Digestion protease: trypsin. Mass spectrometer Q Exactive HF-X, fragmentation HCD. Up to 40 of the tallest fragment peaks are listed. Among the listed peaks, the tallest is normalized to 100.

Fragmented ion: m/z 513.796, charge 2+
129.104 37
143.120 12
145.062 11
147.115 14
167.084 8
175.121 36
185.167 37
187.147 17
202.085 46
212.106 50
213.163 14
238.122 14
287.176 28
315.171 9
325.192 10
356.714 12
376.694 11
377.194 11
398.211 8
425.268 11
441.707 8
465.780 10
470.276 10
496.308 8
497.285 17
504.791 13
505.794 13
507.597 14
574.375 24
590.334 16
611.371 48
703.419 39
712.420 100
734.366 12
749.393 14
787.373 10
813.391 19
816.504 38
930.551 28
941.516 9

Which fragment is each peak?
- 175.12: y1 +R
- 425.27: y3 +HL
- 611.37: y5 +VS
- 712.42: y6 +T
- 356.71: y6++
- 470.28: y9++ +GGL
- 145.06: b2 +SG
- 202.09: b3 +G
- 315.17: b4 +L
- 398.21: b5-H2O
- 287.18: a4
- 504.79: p-H2O++

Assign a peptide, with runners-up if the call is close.
SGGLTVSHLR
ID confidence: near certain, 99%

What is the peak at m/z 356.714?
The peak at m/z 356.714 is the ion y6++, which here means the last 6 residues (TVSHLR), charge 2+.